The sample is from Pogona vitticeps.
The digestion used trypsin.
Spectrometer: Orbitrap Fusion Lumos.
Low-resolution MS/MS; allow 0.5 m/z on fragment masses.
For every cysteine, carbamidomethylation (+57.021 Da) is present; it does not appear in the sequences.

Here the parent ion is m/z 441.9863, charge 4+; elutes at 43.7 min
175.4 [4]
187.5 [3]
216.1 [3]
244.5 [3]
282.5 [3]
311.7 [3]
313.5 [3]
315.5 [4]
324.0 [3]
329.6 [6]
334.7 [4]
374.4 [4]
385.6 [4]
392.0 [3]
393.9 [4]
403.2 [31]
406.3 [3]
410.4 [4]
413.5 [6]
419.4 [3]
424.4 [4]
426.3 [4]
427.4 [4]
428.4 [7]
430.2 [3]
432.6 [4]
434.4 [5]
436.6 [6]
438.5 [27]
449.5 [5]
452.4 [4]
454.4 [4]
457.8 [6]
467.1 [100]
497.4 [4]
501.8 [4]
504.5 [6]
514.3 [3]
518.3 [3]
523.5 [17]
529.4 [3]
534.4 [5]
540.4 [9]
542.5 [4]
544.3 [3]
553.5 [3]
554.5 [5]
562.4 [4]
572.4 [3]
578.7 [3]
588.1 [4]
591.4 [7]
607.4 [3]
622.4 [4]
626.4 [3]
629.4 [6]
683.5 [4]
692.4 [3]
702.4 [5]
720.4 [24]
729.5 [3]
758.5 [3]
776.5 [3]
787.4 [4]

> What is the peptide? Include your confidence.
DAKLYEIGAGTSEVRR, near certain, 99%

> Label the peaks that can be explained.
403.2 = y(7)²⁺ | 438.5 = y(8)²⁺ | 467.1 = y(9)²⁺ | 523.5 = y(10)²⁺ | 428.4 = b(4) | 591.4 = b(5) | 720.4 = b(6)